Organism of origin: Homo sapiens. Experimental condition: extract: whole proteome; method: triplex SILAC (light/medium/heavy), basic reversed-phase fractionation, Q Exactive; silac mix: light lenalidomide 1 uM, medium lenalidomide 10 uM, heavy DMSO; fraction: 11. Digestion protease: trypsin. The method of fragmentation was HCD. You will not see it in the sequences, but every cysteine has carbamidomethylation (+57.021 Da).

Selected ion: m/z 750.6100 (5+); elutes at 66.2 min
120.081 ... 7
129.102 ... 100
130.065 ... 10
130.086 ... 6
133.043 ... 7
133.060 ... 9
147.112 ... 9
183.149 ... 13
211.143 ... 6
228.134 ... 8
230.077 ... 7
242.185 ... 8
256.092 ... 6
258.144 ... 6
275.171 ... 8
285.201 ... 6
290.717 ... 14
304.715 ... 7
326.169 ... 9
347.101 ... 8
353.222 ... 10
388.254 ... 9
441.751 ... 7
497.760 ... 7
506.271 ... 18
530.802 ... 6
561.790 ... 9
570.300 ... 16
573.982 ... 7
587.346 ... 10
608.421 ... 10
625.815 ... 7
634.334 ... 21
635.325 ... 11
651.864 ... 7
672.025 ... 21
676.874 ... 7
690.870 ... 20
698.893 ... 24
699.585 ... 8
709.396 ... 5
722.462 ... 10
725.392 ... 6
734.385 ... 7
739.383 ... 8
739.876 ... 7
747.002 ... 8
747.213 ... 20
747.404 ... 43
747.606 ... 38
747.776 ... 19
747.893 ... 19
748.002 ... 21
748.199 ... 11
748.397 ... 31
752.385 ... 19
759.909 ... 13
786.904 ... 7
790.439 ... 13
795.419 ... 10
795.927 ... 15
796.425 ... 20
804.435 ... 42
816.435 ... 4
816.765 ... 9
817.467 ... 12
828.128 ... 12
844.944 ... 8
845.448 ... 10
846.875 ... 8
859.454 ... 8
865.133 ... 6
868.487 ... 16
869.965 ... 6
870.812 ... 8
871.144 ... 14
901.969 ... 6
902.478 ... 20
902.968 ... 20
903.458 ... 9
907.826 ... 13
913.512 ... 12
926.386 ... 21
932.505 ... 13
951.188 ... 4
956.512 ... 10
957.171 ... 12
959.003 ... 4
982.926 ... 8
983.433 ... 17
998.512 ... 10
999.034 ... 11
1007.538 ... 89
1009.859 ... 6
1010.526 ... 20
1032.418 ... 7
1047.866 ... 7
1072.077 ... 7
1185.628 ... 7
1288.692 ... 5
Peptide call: KRIPINCEQQINLKPIDVATDEIKDKTAELQK
Certainty: secure, 99%
Modifications: only the fixed ones
Error: -1.5 ppm
Source protein: Dedicator of cytokinesis protein 11 (DOCK11, Q5JSL3)
Protein positions: 1900-1931
Measured neutral mass: 3748.014 Da
Residues whose order the peaks leave open: K1-R2, I3-I5, T20-D21, K26-E29
Fragment ions:
129.102,y1-H2O
1007.538,y18++
804.435,b13++
748.397,b12++ iso1
672.025,y18+++
634.334,b10++
796.425,b13-NH3++ iso1
747.213,prec-NH3^5
902.478,y16++
690.870,b11++
747.893,b12++
506.271,b8++
868.487,b14++
570.300,b9++
795.927,b13-NH3++
871.144,y23+++ iso1
932.505,y8
183.149,internal-IP-CO
759.909,y13++
790.439,y21+++
817.467,y7
913.512,y24+++
828.128,y22+++
999.034,y18-NH3++
795.419,y14++
845.448,y15++ iso1
722.462,b6
608.421,b5
353.222,b6-NH3++
956.512,y25+++
587.346,y10++
816.765,b21+++ iso1
147.112,y1
326.169,internal-PID
388.254,y3
561.790,b9-NH3++
747.002,prec-H2O^5
739.383,b12-NH3++
870.812,y23+++
844.944,y15++
228.134,internal-IN
242.185,internal-LK
859.454,b22+++
275.171,y2
625.815,b10-NH3++
133.043,imm. C(cam)
441.751,b7++
304.715,b5++
497.760,b8-NH3++
1047.866,y27+++
786.904,y14-NH3++
1072.077,b18-NH3++
651.864,y11++
285.201,b2
258.144,y2-NH3
130.086,y1-NH3
211.143,internal-IP
530.802,y9++
1009.859,y26+++
1288.692,b22++
816.435,b21+++
959.003,y17++